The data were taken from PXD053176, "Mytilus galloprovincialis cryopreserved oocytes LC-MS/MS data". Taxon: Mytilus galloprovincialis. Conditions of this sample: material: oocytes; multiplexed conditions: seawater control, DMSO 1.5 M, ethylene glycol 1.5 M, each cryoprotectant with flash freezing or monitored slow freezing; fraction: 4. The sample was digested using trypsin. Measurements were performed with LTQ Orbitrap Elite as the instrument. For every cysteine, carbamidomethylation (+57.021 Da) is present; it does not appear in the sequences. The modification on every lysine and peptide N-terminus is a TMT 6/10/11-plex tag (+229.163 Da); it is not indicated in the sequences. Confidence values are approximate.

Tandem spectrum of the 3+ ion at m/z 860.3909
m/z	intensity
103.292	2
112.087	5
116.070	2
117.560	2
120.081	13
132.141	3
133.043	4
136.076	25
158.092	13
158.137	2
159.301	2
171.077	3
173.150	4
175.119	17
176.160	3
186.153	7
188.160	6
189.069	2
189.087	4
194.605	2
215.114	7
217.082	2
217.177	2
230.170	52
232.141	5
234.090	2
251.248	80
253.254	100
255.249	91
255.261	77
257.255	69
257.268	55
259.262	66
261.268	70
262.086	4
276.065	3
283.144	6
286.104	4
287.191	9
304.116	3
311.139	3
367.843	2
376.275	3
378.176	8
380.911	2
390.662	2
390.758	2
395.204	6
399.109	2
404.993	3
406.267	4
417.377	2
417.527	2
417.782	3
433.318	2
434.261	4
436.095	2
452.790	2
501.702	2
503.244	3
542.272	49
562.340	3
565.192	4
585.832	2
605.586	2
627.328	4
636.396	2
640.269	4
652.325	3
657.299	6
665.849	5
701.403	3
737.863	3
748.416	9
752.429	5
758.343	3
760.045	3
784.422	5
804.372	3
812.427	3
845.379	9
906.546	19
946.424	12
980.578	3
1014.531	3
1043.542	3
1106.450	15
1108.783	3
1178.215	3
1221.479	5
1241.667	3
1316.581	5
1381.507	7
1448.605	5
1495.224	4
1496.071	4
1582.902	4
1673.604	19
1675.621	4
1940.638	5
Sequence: GFKDYECDCTSTDFYGR (firm)
Formula: C106[13C]8H165N25[15N]2O37S2
Calculated mass: 2578.1510 Da
Precursor error: -0.1 ppm
Intensity explained: 29%
Protein match: prostaglandin-endoperoxide synthase (MGAL_10B072841, A0A8B6H908)
Location: 37-53
Species: Mytilus galloprovincialis
Neutral mass: 2578.151 Da
Order taken from the database: K3-D4, Y5-E6
Fragment assignments:
ion	m/z
imm. R-NH3	112.087
imm. F	120.081
imm. C(cam)	133.043
imm. Y	136.076
y1-NH3	158.092
y1	175.119
y2-NH3	215.114
tag ion	230.170
y2	232.141
internal STD-H2O	286.104
b1	287.191
internal STD	304.116
y3-NH3	378.176
y3	395.204
a2	406.267
b2	434.261
internal CDC	436.095
y4	542.272
y5-NH3	640.269
y5	657.299
y6	758.343
y7	845.379
b4	906.546
y8	946.424
y9	1106.450
y10	1221.479
y11	1381.507
y13	1673.604